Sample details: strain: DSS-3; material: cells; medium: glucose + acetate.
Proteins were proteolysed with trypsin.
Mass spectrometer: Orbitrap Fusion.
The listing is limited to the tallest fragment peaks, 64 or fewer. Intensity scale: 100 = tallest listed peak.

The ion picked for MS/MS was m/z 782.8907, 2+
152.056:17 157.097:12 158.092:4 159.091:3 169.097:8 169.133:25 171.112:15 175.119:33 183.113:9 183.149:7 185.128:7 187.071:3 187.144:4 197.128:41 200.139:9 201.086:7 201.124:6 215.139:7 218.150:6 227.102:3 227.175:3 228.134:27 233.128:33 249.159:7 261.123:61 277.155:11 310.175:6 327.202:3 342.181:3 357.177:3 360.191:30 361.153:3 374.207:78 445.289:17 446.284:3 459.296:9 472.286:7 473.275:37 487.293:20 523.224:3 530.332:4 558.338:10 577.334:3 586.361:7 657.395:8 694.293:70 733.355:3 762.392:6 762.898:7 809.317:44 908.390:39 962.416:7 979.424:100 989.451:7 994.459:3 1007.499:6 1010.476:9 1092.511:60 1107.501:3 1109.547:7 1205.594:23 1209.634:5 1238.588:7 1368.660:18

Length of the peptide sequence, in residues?
Residues: 15.

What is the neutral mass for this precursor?
From (m/z − 1.00728) × 2 we get 1563.767 Da.

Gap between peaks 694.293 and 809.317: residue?
Spacing 115.024 -> aspartate (D), residue mass 115.027.

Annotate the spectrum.
y1 175.119, y4 523.224, y7 694.293, y8 809.317, y9 908.390, y10 979.424, y11 1092.511, y12 1205.594, y13 1368.660, y14++ 733.355, b2 197.128, b3 360.191, b4 473.275, b5 586.361, b6 657.395, y1-NH3 158.092, b3-H2O 342.181, a2 169.133, int. AV 171.112, int. IA 185.128, int. LI 227.175, int. PY-CO 233.128, int. YL-CO 249.159, int. PY 261.123, int. YL 277.155, int. PYL 374.207, int. PYLI 487.293

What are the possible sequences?
VPYLIAVDGGGTSC(+57.02)R
Assignment confidence: confident, 99%

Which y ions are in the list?
y1, y4, y7, y8, y9, y10, y11, y12, y13 and y14.

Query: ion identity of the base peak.
The peak at m/z 979.424 is assigned to y10, which represents the last 10 residues (AVDGGGTSCR), charge 1+.

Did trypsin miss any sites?
It has none.

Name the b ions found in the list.
b2, b3, b4, b5 and b6.